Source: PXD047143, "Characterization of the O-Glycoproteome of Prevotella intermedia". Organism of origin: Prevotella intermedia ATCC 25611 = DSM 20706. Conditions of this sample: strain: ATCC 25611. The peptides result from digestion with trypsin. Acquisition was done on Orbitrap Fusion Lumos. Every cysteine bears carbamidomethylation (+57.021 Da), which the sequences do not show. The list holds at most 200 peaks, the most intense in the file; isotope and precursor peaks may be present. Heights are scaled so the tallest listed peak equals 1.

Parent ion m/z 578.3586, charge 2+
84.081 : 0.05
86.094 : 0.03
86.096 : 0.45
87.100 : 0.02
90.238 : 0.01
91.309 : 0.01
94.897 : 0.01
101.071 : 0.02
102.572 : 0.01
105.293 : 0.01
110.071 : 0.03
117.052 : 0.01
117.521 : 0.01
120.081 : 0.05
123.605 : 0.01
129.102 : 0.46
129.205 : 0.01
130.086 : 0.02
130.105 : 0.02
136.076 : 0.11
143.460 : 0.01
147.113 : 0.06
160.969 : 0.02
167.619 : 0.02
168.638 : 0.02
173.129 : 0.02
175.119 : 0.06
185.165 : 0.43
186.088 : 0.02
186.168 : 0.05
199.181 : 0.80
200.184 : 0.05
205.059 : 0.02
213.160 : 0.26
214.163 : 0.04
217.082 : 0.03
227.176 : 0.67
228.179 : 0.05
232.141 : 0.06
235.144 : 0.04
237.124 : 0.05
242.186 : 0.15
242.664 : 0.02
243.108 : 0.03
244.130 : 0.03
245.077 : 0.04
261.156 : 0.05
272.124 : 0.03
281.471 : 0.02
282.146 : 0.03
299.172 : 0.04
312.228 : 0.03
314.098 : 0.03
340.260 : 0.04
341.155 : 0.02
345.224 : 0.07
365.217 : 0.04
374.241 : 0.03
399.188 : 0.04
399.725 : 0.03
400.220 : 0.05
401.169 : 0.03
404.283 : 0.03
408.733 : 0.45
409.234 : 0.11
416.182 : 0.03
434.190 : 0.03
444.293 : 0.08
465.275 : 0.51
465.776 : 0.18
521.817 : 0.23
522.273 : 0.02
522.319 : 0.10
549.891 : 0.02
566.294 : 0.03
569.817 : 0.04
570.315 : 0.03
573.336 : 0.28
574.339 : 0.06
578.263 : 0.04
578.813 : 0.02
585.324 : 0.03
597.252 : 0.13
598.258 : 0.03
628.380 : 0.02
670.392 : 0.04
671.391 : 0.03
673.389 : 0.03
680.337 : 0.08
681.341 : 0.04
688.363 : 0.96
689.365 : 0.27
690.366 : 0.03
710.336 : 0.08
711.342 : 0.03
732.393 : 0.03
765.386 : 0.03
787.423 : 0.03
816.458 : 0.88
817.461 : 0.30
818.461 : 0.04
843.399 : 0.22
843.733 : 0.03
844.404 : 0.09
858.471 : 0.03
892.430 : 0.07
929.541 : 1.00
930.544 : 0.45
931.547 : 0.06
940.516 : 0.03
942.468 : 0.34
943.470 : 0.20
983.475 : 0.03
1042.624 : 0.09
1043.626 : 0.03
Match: IIIKDEVLGR
Certainty: confident
Not ruled out: none found
Chemical formula: C52H94N14O15 | Monoisotopic mass: 1154.7023 Da | Error: +0.3 ppm | Bonds covered: 9 of 9 | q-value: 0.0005 | Protein match: Phosphoserine aminotransferase (serC, A0A2D3L5L3) | Order taken from the database: none
Ion assignments: 84.081 is K-NH3 immonium, 86.096 is L/I immonium, 87.100 is L/I immonium M+1, 175.119 is y1, 185.165 is internal VL-CO, 186.168 is internal VL-CO M+1, 199.181 is a2, 200.184 is a2 M+1, 213.160 is internal VL, 214.163 is internal VL M+1, 217.082 is internal DE-CO, 227.176 is b2, 228.179 is b2 M+1, 232.141 is y2, 242.186 is internal IK, 244.130 is internal KD, 245.077 is internal DE, 340.260 is b3, 345.224 is y3, 399.725 is y7-H2O++, 400.220 is y7-NH3++, 408.733 is y7++, 409.234 is y7++ M+1, 444.293 is y4, 465.275 is y8++, 465.776 is y8++ M+1, 521.817 is y9++, 522.319 is y9++ M+1, 573.336 is y5, 574.339 is y5 M+1, 688.363 is y6, 689.365 is y6 M+1, 690.366 is y6 M+2, 816.458 is y7, 817.461 is y7 M+1, 818.461 is y7 M+2, 929.541 is y8, 930.544 is y8 M+1, 931.547 is y8 M+2, 1042.624 is y9, 1043.626 is y9 M+1